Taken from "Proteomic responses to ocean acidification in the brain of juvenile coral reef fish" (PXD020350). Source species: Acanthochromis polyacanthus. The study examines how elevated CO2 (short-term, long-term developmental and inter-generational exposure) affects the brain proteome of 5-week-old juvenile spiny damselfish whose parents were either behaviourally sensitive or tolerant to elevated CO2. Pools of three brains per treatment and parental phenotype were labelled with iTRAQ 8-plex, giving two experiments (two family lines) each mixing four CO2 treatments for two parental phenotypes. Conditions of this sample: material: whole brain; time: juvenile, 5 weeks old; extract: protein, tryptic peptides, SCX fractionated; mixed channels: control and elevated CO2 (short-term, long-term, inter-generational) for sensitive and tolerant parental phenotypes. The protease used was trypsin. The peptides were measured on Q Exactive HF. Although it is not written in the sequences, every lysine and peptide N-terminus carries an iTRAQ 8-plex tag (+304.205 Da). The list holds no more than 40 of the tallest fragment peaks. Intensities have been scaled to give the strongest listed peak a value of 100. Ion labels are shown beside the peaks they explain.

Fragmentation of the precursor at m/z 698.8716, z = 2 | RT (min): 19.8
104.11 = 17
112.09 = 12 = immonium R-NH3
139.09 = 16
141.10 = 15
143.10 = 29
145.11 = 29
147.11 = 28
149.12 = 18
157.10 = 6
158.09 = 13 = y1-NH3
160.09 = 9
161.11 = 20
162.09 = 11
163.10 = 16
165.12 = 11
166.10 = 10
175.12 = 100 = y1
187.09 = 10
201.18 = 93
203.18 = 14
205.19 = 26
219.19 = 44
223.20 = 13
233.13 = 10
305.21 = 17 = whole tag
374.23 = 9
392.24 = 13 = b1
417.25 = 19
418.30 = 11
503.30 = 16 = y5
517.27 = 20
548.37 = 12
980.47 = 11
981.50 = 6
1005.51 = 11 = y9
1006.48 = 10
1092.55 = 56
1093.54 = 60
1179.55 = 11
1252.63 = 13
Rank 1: SMIEEGTGLR
Match confidence: strong, 90%
Formula: C51[13C]7H101N16[15N]O20S | Monoisotopic mass: 1395.7335 Da | Explained intensity: 21% | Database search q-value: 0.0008 | Neutral mass: 1395.729 Da